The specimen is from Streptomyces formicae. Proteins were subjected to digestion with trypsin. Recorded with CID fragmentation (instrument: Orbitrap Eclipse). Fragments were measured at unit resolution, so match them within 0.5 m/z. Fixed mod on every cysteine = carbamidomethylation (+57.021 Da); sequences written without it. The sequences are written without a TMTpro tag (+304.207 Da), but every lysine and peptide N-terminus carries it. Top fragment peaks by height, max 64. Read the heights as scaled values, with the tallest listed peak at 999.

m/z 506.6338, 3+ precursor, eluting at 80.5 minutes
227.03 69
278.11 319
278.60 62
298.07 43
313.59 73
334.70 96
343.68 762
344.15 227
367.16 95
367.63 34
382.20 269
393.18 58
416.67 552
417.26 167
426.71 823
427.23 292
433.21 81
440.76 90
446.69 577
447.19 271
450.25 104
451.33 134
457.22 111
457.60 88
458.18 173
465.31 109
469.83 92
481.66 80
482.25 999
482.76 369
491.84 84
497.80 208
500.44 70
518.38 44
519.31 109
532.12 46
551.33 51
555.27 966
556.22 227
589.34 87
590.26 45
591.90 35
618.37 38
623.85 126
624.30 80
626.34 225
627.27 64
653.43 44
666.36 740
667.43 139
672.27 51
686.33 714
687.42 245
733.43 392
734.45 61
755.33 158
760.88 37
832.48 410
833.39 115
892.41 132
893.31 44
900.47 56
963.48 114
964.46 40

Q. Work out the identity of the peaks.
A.
343.68: y6^2+
686.33: y6
416.67: b5^2+
832.48: b5
733.43: b4
687.42: y6 isotope
417.26: y3
833.39: b5 isotope
465.31: b6^2+
589.34: y5
491.84: b7-H2O^2+
734.45: b4 isotope
393.18: y7^2+
900.47: y8
551.33: b8^2+
518.38: y4
618.37: b3

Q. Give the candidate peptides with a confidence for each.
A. SILDVPATLER (99%)